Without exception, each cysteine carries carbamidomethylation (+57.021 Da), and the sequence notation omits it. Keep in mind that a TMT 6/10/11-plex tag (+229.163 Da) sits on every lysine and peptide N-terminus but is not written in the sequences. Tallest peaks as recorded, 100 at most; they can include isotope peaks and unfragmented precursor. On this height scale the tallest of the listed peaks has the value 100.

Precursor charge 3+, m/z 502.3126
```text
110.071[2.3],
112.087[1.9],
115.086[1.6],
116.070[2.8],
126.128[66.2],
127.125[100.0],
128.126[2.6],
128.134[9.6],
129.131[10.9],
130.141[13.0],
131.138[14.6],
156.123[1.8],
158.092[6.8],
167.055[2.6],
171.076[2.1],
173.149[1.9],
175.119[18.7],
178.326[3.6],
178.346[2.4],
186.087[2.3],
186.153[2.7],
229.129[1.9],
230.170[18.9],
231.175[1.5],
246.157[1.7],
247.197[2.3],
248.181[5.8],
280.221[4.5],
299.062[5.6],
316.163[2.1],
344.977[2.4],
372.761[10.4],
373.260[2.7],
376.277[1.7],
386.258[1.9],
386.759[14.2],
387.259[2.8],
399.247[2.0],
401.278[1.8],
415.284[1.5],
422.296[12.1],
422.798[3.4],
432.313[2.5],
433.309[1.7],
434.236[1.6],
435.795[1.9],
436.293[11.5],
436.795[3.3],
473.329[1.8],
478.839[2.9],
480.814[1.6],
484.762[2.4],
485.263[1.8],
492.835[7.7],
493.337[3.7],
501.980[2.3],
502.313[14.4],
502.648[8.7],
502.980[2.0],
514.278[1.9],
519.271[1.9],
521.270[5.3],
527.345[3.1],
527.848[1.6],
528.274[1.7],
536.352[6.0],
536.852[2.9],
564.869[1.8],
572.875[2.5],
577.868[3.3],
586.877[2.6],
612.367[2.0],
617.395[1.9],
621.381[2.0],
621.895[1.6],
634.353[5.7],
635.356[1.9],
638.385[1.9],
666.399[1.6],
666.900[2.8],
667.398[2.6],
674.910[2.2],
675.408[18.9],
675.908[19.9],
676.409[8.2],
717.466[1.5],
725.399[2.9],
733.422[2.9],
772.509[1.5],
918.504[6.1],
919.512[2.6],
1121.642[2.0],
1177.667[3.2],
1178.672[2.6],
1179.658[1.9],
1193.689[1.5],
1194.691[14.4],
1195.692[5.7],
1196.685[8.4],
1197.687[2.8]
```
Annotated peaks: {"175.119": "y1+ +R", "246.157": "y2+ +A", "434.236": "y4+ +TS", "521.270": "y5+ +S", "634.353": "y6+ +L", "733.422": "y7+ +V", "918.504": "y9+ +GQ", "772.509": "b3+ +KGQ", "386.759": "b3++", "436.293": "b4++ +V", "492.835": "b5++ +L", "536.352": "b6++ +S", "586.877": "b7++ +T", "158.092": "y1-NH3+", "229.129": "y2-NH3+", "316.163": "y3-NH3+", "527.345": "b6-H2O++", "577.868": "b7-H2O++", "621.381": "b8-H2O++", "502.313": "p+++", "112.087": "immonium R-NH3", "230.170": "cleaved tag", "126.128": "reporter ion", "127.125": "reporter ion", "128.126": "reporter ion", "128.134": "reporter ion", "129.131": "reporter ion", "130.141": "reporter ion", "131.138": "reporter ion", "231.175": "cleaved tag M+1", "387.259": "b3++ M+1", "436.795": "b4++ M+1", "493.337": "b5++ M+1", "502.648": "p+++ M+1", "502.980": "p+++ M+2", "527.848": "b6-H2O++ M+1", "536.852": "b6++ M+1", "635.356": "y6+ M+1", "919.512": "y9+ M+1"}
Likeliest peptide: KGQVLSTSAR - 99%
PTMs: only the fixed ones
Calculated monoisotopic mass: 1503.9139 Da
Matched intensity: 63%
Protein match: Titin (TTN, Q8WZ42)
Neutral mass: 1503.916 Da
Order not shown by the fragments: G2-Q3

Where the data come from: organism=Homo sapiens. The study screens proteins in lower extremity arteries from patients with type 2 diabetes and from non-diabetic controls to find therapeutic targets for diabetic vascular complications. Three diabetic and three control artery samples, obtained at amputation, were labelled with a 6-plex TMT and measured together in repeated injections. The sample: material: lower extremity artery. The peptides result from digestion with trypsin. Mass spectrometer TripleTOF 5600, fragmentation HCD.